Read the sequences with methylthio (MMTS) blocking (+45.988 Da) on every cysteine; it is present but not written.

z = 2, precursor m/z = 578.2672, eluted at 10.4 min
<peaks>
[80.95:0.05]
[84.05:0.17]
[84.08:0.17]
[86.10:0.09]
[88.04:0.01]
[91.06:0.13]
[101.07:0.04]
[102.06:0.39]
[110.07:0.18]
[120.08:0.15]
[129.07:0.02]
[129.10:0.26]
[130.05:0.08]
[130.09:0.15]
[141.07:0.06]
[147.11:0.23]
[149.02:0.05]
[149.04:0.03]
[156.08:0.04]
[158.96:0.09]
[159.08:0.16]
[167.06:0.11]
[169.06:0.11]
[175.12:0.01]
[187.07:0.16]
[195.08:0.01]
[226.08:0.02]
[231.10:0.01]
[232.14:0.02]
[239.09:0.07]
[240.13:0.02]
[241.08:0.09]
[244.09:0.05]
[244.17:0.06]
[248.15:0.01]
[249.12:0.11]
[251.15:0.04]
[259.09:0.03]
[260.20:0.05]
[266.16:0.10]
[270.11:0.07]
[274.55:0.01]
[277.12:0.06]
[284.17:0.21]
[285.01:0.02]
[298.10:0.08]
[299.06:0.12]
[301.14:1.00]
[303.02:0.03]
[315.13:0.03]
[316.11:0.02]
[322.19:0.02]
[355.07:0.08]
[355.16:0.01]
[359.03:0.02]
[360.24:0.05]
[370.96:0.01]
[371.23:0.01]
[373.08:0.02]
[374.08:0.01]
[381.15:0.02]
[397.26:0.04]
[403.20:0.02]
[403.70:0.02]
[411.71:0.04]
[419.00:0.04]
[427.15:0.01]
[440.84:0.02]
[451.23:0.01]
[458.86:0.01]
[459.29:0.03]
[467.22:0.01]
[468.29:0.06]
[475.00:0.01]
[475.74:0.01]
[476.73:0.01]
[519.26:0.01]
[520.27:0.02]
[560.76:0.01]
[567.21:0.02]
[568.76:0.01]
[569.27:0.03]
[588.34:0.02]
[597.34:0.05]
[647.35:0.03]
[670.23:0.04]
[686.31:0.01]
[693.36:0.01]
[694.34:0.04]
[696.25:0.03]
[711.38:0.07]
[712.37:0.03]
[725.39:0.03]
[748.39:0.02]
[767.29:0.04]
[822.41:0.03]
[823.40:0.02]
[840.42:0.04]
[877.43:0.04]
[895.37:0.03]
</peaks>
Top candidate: EGEENEALHK (prob. 0.99)
Mods: none | Elemental formula: C47H74N14O20 | Theoretical neutral mass: 1154.5204 Da | Bonds covered: 8 of 9 | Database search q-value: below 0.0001 | Source protein: Ubiquitin carboxyl-terminal hydrolase 48 (USP48, Q86UV5) | Neutral mass: 1154.520 Da
Annotated peaks:
mz,ion
84.05,Imm-E-H2O
84.08,Imm-K-NH3
86.10,Imm-L/I
102.06,a(1)
110.07,Imm-H
129.10,y(1)-H2O
130.09,y(1)-NH3
147.11,y(1)
159.08,a(2)
169.06,b(2)-H2O
187.07,b(2)
266.16,y(2)-H2O
284.17,y(2)
298.10,b(3)-H2O
315.13,int. NEA
316.11,b(3)
322.19,int. ALH
397.26,y(3)
411.71,y(7)-H2O^2
427.15,b(4)-H2O
451.23,int. EALH
468.29,y(4)
569.27,precursor-H2O^2
597.34,y(5)
670.23,b(6)-H2O
711.38,y(6)
822.41,y(7)-H2O
823.40,y(7)-NH3
840.42,y(7)

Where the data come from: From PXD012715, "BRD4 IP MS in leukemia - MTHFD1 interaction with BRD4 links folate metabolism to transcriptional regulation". The sample material stems from Homo sapiens. Conditions of this sample: material: nuclear extract of leukemia cells; extract: BRD4 immunopurification, on-bead digest. The enzyme used for digestion was trypsin. Note that the data were acquired on Q Exactive with HCD fragmentation.